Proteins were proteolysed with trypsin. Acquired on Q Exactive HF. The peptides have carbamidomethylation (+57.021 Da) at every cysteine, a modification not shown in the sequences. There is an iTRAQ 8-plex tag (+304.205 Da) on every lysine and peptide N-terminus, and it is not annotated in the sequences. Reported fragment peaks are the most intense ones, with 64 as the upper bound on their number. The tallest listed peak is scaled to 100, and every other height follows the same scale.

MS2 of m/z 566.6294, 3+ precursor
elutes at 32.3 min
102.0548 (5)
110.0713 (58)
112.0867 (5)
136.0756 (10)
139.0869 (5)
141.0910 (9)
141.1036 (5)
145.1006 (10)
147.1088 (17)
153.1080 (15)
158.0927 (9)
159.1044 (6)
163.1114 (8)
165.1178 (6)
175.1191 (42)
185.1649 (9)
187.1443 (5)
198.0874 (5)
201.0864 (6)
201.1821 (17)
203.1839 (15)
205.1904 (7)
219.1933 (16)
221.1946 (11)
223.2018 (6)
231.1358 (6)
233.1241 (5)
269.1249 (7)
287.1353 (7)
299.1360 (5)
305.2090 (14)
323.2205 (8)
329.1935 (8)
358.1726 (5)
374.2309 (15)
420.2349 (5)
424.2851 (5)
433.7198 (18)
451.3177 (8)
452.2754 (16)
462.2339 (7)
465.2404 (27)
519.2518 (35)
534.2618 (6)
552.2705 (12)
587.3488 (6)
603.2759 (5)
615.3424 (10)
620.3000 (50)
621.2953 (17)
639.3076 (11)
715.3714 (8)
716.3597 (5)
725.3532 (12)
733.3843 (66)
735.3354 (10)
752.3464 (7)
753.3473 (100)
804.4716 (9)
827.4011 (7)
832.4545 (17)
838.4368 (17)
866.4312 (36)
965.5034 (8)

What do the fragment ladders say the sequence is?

Precursor (3+) at m/z 566.6294: neutral mass 1696.866 Da.

y series, read from the C-terminus, beginning at water plus a proton (19.018):
y1 175.1191: +156.1013 = R
y? 462.2339: +287.1148 = a gap that could be T + W
y? 519.2518: +57.0179 = G
y? 620.3000: +101.0482 = T
y? 733.3843: +113.0843 = L/I
y? 832.4545: +99.0702 = V
Intact peptide (MH+) less the final y ion: 865.42 = residues not identified by this step

b series read N-terminus first; origin at a proton (1.007):
b1 465.2404: +464.2331 = C(+57.02) with the terminal +304.21
b2 552.2705: +87.0301 = S
b3 639.3076: +87.0371 = S
b4 753.3473: +114.0397 = N
b5 866.4312: +113.0839 = L/I
b6 965.5034: +99.0722 = V

Putting the steps together: CSSNLVLTG<gap 287.1148>R. This is not a full sequence. Any L could be I.

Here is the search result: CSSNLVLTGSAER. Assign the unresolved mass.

287.1148 Da is SAE, whose residues add up to 287.112.
Peptide mass: 1696.872 Da (calculated).

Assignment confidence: confident, 99%
Fragment ions: 753.3473 = b4 | 733.3843 = y7 | 620.3000 = y6 | 175.1191 = y1 | 866.4312 = b5 | 519.2518 = y5 | 465.2404 = b1 | 838.4368 = a5 | 621.2953 = b3-H2O | 832.4545 = y8 | 725.3532 = a4 | 552.2705 = b2 | 639.3076 = b3 | 735.3354 = b4-H2O | 158.0927 = y1-NH3 | 715.3714 = y7-H2O | 965.5034 = b6 | 462.2339 = y4 | 287.1353 = y2-NH3 | 201.0864 = AE internal | 534.2618 = b2-H2O | 358.1726 = y3-NH3 | 603.2759 = y6-NH3 | 112.0867 = Imm-R-NH3 | 102.0548 = Imm-E | 716.3597 = y7-NH3